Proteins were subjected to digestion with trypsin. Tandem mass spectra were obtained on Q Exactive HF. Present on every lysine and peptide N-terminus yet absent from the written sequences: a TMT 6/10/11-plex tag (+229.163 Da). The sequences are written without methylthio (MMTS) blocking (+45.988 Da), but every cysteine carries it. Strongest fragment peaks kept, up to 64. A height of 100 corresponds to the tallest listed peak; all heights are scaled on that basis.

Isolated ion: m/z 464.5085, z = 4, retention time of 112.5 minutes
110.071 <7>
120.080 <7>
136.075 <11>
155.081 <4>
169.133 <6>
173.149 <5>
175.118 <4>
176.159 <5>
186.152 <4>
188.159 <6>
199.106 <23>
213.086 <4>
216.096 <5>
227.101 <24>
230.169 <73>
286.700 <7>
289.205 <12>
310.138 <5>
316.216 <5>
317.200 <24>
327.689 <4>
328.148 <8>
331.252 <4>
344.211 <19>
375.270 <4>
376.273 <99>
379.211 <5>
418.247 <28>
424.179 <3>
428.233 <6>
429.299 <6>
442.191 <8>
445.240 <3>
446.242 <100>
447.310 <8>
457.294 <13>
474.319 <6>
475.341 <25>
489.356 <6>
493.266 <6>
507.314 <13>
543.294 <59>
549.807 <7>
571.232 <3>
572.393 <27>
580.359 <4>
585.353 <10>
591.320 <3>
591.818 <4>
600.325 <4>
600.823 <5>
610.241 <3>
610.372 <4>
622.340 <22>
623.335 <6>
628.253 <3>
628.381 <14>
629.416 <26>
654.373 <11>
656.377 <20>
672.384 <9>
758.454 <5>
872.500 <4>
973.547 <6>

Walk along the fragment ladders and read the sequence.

For precursor m/z 464.5085 and charge 4+: neutral mass 1854.005 Da.

y ions read from the C-terminal end; the starting point is water plus a proton (19.018):
y1 376.273: +357.255 = K(+229.16)
y2 475.341: +99.068 = V
y3 572.393: +97.052 = P
y4 629.416: +57.023 = G
y5 758.454: +129.038 = E
y6 872.500: +114.046 = N
y7 973.547: +101.047 = T
The whole peptide (MH+) lies 881.47 above the last y ion, matching an unresolved gap

The b series is read from the N-terminus and starts from a proton (1.007):
b1 317.200: +316.193 = S with the terminal +229.16
b2 446.242: +129.042 = E
b3 543.294: +97.052 = P
b4 656.377: +113.083 = L/I

Given the precursor mass, the b ion at 656.377 and the y ion at 973.547 break bonds that are 226.10 apart: possibly E + P

Putting the steps together: SEPL[226.10]TNEGPVK. This is not a full sequence. Mass does not tell L from I, so L stands for either.

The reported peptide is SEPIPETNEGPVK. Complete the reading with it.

The gap of 226.10 is PE, calculated 226.095.
Calculated mass 1854.014 Da; observed 1854.005 Da.

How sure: 99%
Marked peaks: 376.27 -> y1; 475.34 -> y2; 572.39 -> y3; 286.70 -> y3++; 629.42 -> y4; 758.45 -> y5; 872.50 -> y6; 973.55 -> y7; 600.33 -> y9++; 317.20 -> b1; 446.24 -> b2; 543.29 -> b3; 656.38 -> b4; 591.32 -> y9-H2O++; 428.23 -> b2-H2O; 289.21 -> a1; 418.25 -> a2; 628.38 -> a4; 155.08 -> GP internal; 199.11 -> EP-CO internal; 216.10 -> TN internal; 227.10 -> EP internal; 310.14 -> PET-H2O internal; 328.15 -> PET internal; 442.19 -> PETN internal; 571.23 -> PETNE internal; 628.25 -> PETNEG internal; 230.17 -> cleaved tag; 591.82 -> y9-H2O++ M+1; 600.82 -> y9++ M+1